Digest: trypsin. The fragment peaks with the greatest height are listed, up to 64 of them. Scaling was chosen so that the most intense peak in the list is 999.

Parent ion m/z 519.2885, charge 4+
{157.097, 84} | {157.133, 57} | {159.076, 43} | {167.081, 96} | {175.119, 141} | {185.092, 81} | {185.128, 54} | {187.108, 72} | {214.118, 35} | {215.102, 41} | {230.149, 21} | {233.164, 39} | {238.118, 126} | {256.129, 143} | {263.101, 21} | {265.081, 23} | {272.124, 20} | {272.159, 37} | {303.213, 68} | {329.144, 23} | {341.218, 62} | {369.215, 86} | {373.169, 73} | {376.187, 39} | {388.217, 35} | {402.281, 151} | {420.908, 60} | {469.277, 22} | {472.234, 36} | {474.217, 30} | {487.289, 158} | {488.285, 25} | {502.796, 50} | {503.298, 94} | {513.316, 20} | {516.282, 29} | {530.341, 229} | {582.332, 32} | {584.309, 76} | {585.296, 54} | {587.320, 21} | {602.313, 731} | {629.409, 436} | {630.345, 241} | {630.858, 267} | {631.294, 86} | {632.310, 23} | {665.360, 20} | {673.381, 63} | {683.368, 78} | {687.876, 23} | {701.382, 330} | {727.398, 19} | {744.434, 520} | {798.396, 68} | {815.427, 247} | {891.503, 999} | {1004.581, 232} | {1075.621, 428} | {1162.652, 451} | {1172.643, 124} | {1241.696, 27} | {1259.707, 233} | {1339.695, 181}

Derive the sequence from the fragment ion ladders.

The precursor ion at m/z 519.2885 carries charge 4+, so its neutral mass is 2073.125 Da.

Series: y; read from: C-terminus; start: water plus a proton (19.018):
y1 175.119: +156.101 = R
y2 303.213: +128.094 = K
y3 402.281: +99.068 = V
y4 530.341: +128.060 = Q
y5 629.409: +99.068 = V
y6 744.434: +115.025 = D
y7 891.503: +147.069 = F
y8 1004.581: +113.078 = L/I
y9 1075.621: +71.040 = A
y10 1162.652: +87.031 = S
y11 1259.707: +97.055 = P
What is left from the last y ion to MH+: 814.43 = an unassigned stretch

The b-ion series, read from the N-terminus, with a start of 1.007 (one proton):
b2 230.149: +229.142 = a gap that fits K + T (order open)
b4 388.217: +158.068 = a gap that fits A + S, or G + T (order open)
b5 487.289: +99.072 = V
b6 602.313: +115.024 = D
b7 701.382: +99.069 = V
b8 815.427: +114.045 = N

Partial sequence: [gap 229.142][gap 158.068]VDVNPSALFDVQVKR. Any L could be I.

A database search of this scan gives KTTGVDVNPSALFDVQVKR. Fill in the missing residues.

229.142 = KT (calculated 229.143)
158.068 = TG (calculated 158.069)
Its calculated mass is 2073.122 Da, and the precursor gives 2073.125.

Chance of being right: 99%
Peak identities: 175.119 = y1, 303.213 = y2, 402.281 = y3, 530.341 = y4, 629.409 = y5, 744.434 = y6, 891.503 = y7, 1004.581 = y8, 502.796 = y8^2, 1075.621 = y9, 1162.652 = y10, 1259.707 = y11, 230.149 = b2, 388.217 = b4, 487.289 = b5, 602.313 = b6, 701.382 = b7, 815.427 = b8, 513.316 = y4-17, 1241.696 = y11-18, 157.097 = b3-18^2, 469.277 = b5-18, 584.309 = b6-18, 683.368 = b7-18, 798.396 = b8-17, 673.381 = a7, 157.133 = int AL-28, 159.076 = int TG, 167.081 = int PS-18, 185.092 = int PS, 185.128 = int AL, 187.108 = int VD-28, 214.118 = int VN, 215.102 = int VD, 238.118 = int PSA-18, 256.129 = int PSA, 263.101 = int FD, 272.124 = int GVD, 272.159 = int SAL, 329.144 = int DVN, 369.215 = int PSAL, 373.169 = int TGVD, 376.187 = int LFD, 516.282 = int PSALF